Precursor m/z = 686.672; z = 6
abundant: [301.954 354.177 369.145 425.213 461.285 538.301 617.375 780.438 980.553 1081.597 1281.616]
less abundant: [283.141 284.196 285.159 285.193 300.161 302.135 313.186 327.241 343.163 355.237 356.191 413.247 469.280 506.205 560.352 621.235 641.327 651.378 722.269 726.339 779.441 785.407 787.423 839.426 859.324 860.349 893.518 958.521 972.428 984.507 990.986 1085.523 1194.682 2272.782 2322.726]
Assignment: SDVPQGAAILGAISGAHHVHQMAEHYGVPVILHTDHC[Trioxidation]AK - low, 40%
Measured neutral mass: 4113.988 Da
Fragment ions:
283.141  int PQG
284.196  int ILG
302.135  b3
313.186  int GAAI
354.177  int PQGA
355.237  int AILG
369.145  y3
425.213  int PQGAA
506.205  y4
538.301  int PQGAAI
621.235  y5
641.327  y11 2+
722.269  y6
726.339  b8
839.426  b9
859.324  y7
972.428  y8
1085.523  y9
1281.616  y11

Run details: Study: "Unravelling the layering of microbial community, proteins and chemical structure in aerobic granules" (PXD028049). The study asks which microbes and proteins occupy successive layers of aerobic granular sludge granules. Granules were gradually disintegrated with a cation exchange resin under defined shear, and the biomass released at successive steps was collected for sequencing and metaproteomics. Conditions of this sample: organism: microbial community (aerobic granular sludge); extract: cation exchange resin layer extraction, protein. Enzymatic digestion was performed using trypsin. Source instrument: Q Exactive HF.